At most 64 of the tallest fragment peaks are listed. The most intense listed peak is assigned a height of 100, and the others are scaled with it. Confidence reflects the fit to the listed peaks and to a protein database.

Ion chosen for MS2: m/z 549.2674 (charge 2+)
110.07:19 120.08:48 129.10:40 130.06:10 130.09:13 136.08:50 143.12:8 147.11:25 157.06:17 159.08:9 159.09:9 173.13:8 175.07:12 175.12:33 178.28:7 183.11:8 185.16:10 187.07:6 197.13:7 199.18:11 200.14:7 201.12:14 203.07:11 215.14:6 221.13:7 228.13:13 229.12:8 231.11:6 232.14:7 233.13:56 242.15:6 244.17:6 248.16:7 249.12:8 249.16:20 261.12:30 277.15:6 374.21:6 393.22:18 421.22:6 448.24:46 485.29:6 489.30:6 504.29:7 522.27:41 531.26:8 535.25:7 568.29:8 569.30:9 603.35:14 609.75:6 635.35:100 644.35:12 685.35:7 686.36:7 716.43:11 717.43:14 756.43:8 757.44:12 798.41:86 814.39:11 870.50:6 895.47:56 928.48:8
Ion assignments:
y1 +R: 175.12
y3 +FA: 393.22
y4 +E: 522.27
y5 +L: 635.35
y6 +Y: 798.41
y7 +P: 895.47
y7^2: 448.24
b2 +SD: 203.07
a2: 175.07
int(PY-CO): 233.13
int(YL-CO): 249.16
int(PY): 261.12
int(YL): 277.15
int(PYL): 374.21
immonium F: 120.08
immonium Y: 136.08
First choice: SDPYLEFAR
Confidence: 99%
Other contenders: n/a
Elemental formula: C50H72N12O16
Calculated mass: 1096.5189 Da
Matched intensity: 57%
Backbone bonds with an ion: 6 of 8
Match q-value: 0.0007
Residues the ladder does not order: S1-D2, F7-A8

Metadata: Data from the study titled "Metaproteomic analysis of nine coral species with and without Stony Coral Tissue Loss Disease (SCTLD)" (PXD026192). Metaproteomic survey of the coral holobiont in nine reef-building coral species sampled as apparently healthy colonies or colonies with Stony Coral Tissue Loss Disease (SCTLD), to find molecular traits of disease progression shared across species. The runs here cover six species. Proteins were cut into peptides with trypsin. Instrument = Orbitrap Fusion Lumos.